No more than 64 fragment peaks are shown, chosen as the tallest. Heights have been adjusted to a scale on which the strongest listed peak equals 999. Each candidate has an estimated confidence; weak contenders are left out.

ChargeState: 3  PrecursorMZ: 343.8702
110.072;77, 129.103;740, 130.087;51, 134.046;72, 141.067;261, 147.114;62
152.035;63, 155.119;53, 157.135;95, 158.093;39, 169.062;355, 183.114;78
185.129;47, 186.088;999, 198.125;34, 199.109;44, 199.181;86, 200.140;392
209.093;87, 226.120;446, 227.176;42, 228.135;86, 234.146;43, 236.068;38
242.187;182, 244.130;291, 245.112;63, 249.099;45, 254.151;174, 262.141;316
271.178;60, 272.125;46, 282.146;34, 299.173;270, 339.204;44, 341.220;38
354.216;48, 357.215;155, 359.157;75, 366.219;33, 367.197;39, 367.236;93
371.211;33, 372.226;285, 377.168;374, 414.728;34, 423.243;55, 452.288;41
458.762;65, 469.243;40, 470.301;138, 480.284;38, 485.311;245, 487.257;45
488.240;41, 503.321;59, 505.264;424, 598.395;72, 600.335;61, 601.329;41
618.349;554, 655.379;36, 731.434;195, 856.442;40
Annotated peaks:
| m/z | ion |
|---|---|
| 134.05 | y1 |
| 157.14 | a2 |
| 185.13 | b2 |
| 244.13 | y2-H2O |
| 245.11 | y2-NH3 |
| 262.14 | y2 |
| 271.18 | a3 |
| 282.15 | b3-NH3 |
| 299.17 | b3 |
| 341.22 | internal NIL |
| 357.22 | y6-H2O++ |
| 359.16 | y3-H2O |
| 366.22 | y6++ |
| 372.23 | internal KDK |
| 377.17 | y3 |
| 414.73 | y7-NH3++ |
| 423.24 | y7++ |
| 458.76 | y8++ |
| 470.30 | internal ILKD |
| 485.31 | internal LKDK |
| 487.26 | y4-H2O |
| 488.24 | y4-NH3 |
| 505.26 | y4 |
| 600.34 | y5-H2O |
| 618.35 | y5 |
| 731.43 | y6 |
Putative peptide: IANILKDKD (secure, 99%)
Mods: none
Formula: C45H80N12O15
Matched intensity: 44%
Bonds covered: 8 of 8
From protein: Protein disulfide-isomerase A4 (PDIA4, P13667)
Protein positions: 104-112
Stretches of unproven order: none

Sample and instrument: The biological source of the sample is Homo sapiens. Fragmentation was done with HCD.